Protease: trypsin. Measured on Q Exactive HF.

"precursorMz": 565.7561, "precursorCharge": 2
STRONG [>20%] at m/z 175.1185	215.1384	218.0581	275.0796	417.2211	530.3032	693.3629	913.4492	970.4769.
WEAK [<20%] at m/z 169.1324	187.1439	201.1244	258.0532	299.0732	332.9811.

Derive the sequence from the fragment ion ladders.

The 2+ precursor ion, m/z 565.7561, has neutral mass 1129.498 Da.

Stepping through the y ions from the C-terminus, beginning from water plus a proton (19.018):
y1 175.1185: +156.1007 = R
y3 417.2211: +242.1026 = tentatively N + Q, order unknown
y4 530.3032: +113.0821 = L/I
y5 693.3629: +163.0597 = Y
y7 913.4492: +220.0863 = tentatively G + Y, order unknown
y8 970.4769: +57.0277 = G
The gap from the last y ion to the whole peptide (MH+) is 160.03, which corresponds to C(+57.02)

b series, reading in from the N-terminus, initial value a proton (1.007):
b2 218.0581: +217.0508 = tentatively C(+57.02) + G, order unknown
b3 275.0796: +57.0215 = G

b 275.0796 plus y 693.3629 differs from the neutral mass plus two protons by 163.07 = Y

The steps fix C(+57.02)GGYYL<242.1026>R, where a mass stands for residues that they leave open. Each L may be isoleucine.

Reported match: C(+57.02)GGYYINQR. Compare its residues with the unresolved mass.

The gap of 242.1026 is NQ, calculated 242.102.
Peptide mass: 1129.497 Da (calculated).

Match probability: 99%
Peak annotations: 175.1185 is y1 +R, 417.2211 is y3 +NQ, 530.3032 is y4 +I, 693.3629 is y5 +Y, 913.4492 is y7 +GY, 970.4769 is y8 +G, 218.0581 is b2 +C(+57.02)G, 275.0796 is b3 +G